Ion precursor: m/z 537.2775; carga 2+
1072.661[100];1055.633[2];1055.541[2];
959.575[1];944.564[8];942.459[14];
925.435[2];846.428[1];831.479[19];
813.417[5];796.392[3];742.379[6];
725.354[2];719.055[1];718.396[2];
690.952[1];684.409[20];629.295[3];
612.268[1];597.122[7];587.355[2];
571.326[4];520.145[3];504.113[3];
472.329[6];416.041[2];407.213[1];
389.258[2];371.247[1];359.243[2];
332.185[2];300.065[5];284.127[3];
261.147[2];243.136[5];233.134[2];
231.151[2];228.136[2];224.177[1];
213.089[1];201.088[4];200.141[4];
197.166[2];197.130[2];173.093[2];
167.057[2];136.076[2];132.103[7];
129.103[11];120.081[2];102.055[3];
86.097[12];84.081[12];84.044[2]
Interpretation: NITENGIAEL (0.85); else DEDRIIAEL (0.10)
Another sequence also explains some of the peaks.
Mass error: +0.4 ppm; Share of listed intensity explained: 24%; Bonds covered: 5 of 9; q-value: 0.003; Residues whose order the peaks leave open: N1-I2, T3-G6
Assigned peaks for the first candidate: E-H2O immonium (84.044); L/I immonium (86.097); E immonium (102.055); y1 (132.103); a2 (200.141); b2 (228.136); y2-H2O (243.136); y2 (261.147); y3 (332.185); b6-NH3 (612.268); b6 (629.295); b7-NH3 (725.354); b7 (742.379); b8-NH3 (796.392); b8 (813.417); y8 (846.428); b9-NH3 (925.435); b9 (942.459)
Another precursor seems to contribute: KLFPDAIRL, charge 2, m/z 536.83; its peaks: b3 (389.258); y4 (472.329); y5 (587.355); y6 (684.409); y7 (831.479); y8 (944.564)

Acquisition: Species: Homo sapiens. Sample conditions: run type: fraction series; strain: SK-N-MC expressing HLA-A*02:01; material: cells; health: Ewing sarcoma; treatment: untreated; extract: HLA class I peptides (bb7.2 immunoprecipitation); fraction: 10. There was no protease digestion in this experiment. The peptides were measured on Orbitrap Fusion.